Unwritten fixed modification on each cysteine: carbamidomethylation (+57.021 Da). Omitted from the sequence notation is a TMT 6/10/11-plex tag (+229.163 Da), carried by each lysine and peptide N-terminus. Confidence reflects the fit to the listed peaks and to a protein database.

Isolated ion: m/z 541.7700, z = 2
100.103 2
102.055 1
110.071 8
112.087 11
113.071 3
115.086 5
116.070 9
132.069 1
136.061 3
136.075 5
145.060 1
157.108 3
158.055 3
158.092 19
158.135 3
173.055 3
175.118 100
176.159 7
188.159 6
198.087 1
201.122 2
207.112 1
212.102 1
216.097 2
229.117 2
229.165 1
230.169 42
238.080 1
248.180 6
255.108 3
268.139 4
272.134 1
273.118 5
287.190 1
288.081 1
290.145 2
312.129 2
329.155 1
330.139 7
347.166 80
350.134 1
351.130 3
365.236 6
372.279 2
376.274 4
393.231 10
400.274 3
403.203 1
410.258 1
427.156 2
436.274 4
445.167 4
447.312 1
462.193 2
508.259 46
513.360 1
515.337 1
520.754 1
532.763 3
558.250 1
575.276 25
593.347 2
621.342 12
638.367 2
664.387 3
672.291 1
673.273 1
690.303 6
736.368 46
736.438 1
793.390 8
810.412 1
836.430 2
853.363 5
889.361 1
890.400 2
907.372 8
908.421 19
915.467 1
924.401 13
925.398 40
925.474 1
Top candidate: YDLDGDR (confidence 0.99)
PTMs: only the fixed ones
Chemical formula: C43[13C]4H72N11[15N]O17
Matched intensity: 73%
Cleavages seen: 6 of 6
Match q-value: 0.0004
Protein match: EF-hand domain-containing protein (NEMVEDRAFT_v1g160849, A7RN85)
Protein positions: 663-669
Measured neutral mass: 1081.525 Da
Order taken from the database: none
Annotation:
immonium R-NH3: 112.087
immonium Y: 136.075
internal DG-CO: 145.060
y1-H2O: 157.108
y1-NH3: 158.092
internal DG: 173.055
y1: 175.118
internal DL-CO: 201.122
internal DL: 229.117
cleaved tag: 230.169
y2-H2O: 272.134
y2-NH3: 273.118
internal DGD: 288.081
y2: 290.145
y3-H2O: 329.155
y3-NH3: 330.139
y3: 347.166
a1: 365.236
b1: 393.231
y4-NH3: 445.167
y4: 462.193
b2: 508.259
prec-H2O++: 532.763
y5-NH3: 558.250
y5: 575.276
a3: 593.347
b3: 621.342
y6-H2O: 672.291
y6-NH3: 673.273
y6: 690.303
b4: 736.368
b5: 793.390
b6-H2O: 890.400
b6: 908.421

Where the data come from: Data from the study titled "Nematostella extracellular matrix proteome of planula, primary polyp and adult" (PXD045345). The sample under study is from Nematostella vectensis. Sample conditions: material: decellularized mesoglea (extracellular matrix). Proteolysis was carried out with trypsin. Measurements were performed with Q Exactive as the instrument.